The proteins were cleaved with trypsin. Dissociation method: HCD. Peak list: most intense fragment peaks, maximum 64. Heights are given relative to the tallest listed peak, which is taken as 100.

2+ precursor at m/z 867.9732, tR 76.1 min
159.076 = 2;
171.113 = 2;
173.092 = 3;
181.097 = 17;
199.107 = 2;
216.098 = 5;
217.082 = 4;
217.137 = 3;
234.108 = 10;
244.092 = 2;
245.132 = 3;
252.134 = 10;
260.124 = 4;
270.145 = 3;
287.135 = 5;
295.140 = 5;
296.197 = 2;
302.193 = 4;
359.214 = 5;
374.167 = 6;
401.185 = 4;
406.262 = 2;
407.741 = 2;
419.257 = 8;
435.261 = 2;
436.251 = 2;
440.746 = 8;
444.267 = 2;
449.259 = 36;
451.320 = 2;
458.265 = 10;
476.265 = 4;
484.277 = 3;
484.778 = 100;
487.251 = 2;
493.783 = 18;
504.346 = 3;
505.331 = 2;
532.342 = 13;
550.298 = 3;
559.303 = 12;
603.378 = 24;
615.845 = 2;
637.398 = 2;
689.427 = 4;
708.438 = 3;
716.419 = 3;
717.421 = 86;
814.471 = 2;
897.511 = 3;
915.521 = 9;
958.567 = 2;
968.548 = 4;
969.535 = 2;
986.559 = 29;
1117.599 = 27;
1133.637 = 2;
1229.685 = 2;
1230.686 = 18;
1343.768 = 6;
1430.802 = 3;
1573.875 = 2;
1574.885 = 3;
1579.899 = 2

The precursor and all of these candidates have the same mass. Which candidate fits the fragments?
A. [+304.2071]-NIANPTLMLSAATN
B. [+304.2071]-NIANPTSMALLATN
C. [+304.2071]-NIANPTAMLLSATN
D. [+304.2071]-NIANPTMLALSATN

Select C ([+304.2071]-NIANPTAMLLSATN).

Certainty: near certain, 99%
Assigned peaks: y2 +TN at 234.108, b1 +[+304.2071]-N at 419.257, b2 +I at 532.342, b3 +A at 603.378, b4 +N at 717.421, b5 +P at 814.471, b6 +T at 915.521, b7 +A at 986.559, b8 +M at 1117.599, b9 +L at 1230.686, b10 +L at 1343.768, b11 +S at 1430.802, y2-H2O at 216.098, y2-NH3 at 217.082, y3-H2O at 287.135, y4-H2O at 374.167, y5-H2O at 487.251, b6-H2O at 897.511, b7-H2O at 968.548, b7-NH3 at 969.535, a2 at 504.346, a4 at 689.427, a7 at 958.567, int(SA) at 159.076, int(PT-CO) at 171.113, int(TA) at 173.092, int(PT-H2O) at 181.097, int(PT) at 199.107, int(ML-CO) at 217.137, int(ML) at 245.132, int(PTA-H2O) at 252.134, int(SAT) at 260.124, int(PTA) at 270.145, int(PTAM) at 401.185